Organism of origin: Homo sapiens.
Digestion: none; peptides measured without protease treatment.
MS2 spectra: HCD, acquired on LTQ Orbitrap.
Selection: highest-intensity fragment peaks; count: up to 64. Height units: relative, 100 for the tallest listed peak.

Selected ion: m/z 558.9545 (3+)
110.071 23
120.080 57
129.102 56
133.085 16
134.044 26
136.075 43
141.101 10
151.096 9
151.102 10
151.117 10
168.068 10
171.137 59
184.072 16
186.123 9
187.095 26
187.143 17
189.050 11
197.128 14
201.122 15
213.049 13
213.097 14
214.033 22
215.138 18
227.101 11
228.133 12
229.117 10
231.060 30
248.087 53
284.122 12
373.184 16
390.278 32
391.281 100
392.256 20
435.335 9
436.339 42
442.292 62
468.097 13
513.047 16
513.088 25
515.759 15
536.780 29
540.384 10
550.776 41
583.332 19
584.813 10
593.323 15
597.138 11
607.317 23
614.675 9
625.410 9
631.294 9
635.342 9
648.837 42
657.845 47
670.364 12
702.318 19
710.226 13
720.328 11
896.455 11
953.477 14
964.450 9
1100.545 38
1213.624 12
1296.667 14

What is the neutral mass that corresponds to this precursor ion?
1673.842 Da, i.e. (m/z − 1.00728) × 3.

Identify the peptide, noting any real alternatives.
  GKFHISPEGFLTIND (0.99)

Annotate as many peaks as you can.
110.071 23 Imm-H
120.080 57 Imm-F
129.102 56 unknown
133.085 16 unknown
134.044 26 y(1)
136.075 43 unknown
141.101 10 unknown
151.096 9 unknown
151.102 10 unknown
151.117 10 unknown
168.068 10 unknown
171.137 59 unknown
184.072 16 unknown
186.123 9 b(2)
187.095 26 unknown
187.143 17 unknown
189.050 11 unknown
197.128 14 unknown
201.122 15 unknown
213.049 13 unknown
213.097 14 unknown
214.033 22 unknown
215.138 18 unknown
227.101 11 unknown
228.133 12 unknown
229.117 10 unknown
231.060 30 y(2)-NH3
248.087 53 y(2)
284.122 12 int(PEG)
373.184 16 unknown
390.278 32 unknown
391.281 100 unknown
392.256 20 unknown
435.335 9 unknown
436.339 42 unknown
442.292 62 unknown
468.097 13 unknown
513.047 16 unknown
513.088 25 unknown
515.759 15 unknown
536.780 29 unknown
540.384 10 unknown
550.776 41 b(10)^2
583.332 19 b(5)
584.813 10 unknown
593.323 15 unknown
597.138 11 unknown
607.317 23 b(11)^2
614.675 9 unknown
625.410 9 unknown
631.294 9 unknown
635.342 9 unknown
648.837 42 b(12)-H2O^2
657.845 47 b(12)^2
670.364 12 b(6)
702.318 19 unknown
710.226 13 unknown
720.328 11 unknown
896.455 11 b(8)
953.477 14 b(9)
964.450 9 unknown
1100.545 38 b(10)
1213.624 12 b(11)
1296.667 14 b(12)-H2O